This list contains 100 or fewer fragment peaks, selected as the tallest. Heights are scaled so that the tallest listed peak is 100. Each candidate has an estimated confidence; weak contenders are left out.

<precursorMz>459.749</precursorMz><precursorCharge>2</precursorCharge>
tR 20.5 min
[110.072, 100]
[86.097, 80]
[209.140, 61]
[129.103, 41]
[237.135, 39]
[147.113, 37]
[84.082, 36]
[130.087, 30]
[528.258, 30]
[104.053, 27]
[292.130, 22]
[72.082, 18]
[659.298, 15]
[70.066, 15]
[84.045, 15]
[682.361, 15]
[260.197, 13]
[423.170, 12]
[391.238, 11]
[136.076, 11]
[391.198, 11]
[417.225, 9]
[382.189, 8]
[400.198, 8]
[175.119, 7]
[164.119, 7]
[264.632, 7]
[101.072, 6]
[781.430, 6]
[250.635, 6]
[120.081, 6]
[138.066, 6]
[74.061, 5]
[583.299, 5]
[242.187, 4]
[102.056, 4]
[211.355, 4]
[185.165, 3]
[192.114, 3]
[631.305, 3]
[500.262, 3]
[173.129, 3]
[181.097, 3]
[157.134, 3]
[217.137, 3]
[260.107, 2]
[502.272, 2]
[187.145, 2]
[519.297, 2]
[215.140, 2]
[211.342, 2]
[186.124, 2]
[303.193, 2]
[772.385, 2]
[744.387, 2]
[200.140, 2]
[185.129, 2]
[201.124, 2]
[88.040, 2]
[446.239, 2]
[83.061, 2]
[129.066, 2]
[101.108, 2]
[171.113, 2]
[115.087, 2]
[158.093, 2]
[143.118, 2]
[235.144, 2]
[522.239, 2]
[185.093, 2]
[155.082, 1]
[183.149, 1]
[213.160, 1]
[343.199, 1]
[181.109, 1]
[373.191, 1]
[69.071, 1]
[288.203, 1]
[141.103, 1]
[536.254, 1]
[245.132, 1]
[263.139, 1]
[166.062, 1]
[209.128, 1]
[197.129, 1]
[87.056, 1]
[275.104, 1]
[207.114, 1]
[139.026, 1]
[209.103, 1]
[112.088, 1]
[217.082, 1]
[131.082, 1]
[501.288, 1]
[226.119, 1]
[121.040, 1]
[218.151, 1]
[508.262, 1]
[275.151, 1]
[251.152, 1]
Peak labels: 147.113 y_1 +K; 260.197 y_2 +L; 391.238 y_3 +M; 519.297 y_4 +Q; 682.361 y_5 +Y; 781.430 y_6 +V; 237.135 b_2 +HV; 400.198 b_3 +Y; 528.258 b_4 +Q; 264.632 b_4++; 659.298 b_5 +M; 772.385 b_6 +L; 129.103 y_1-H2O; 130.087 y_1-NH3; 242.187 y_2-H2O; 501.288 y_4-H2O; 502.272 y_4-NH3; 382.189 b_3-H2O; 209.140 a_2; 500.262 a_4; 631.305 a_5; 744.387 a_6; 217.137 ML-CO internal; 235.144 VY-CO internal; 245.132 ML internal; 260.107 QM internal; 263.139 VY internal; 292.130 YQ internal; 373.191 QML internal; 391.198 VYQ internal; 423.170 YQM internal; 522.239 VYQM internal; 536.254 YQML internal; 72.082 Imm-V; 84.045 Imm-Q-NH3; 84.082 Imm-K-NH3; 86.097 Imm-L/I; 101.072 Imm-Q; 101.108 Imm-K; 104.053 Imm-M; 110.072 Imm-H; 136.076 Imm-Y
Possible sequences:
1. HVYQMLK (99%)
Chemical formula: C42H67N11O10S
Calculated monoisotopic mass: 917.4793 Da
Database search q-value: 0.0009
Order taken from the database: none

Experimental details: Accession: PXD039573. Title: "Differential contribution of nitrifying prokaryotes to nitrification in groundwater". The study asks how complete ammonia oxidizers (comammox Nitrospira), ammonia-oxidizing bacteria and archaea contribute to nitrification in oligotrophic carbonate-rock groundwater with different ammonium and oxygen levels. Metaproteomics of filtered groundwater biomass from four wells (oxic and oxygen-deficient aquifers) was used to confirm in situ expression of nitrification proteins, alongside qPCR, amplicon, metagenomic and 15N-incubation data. Sample details: material: groundwater filter biomass (0.2 µm); setting: karstic carbonate rock aquifer groundwater; extract: phenol-chloroform protein extract, in-gel tryptic digest. Enzyme: trypsin. The fragmentation method was HCD, and the measurements were made on Q Exactive HF.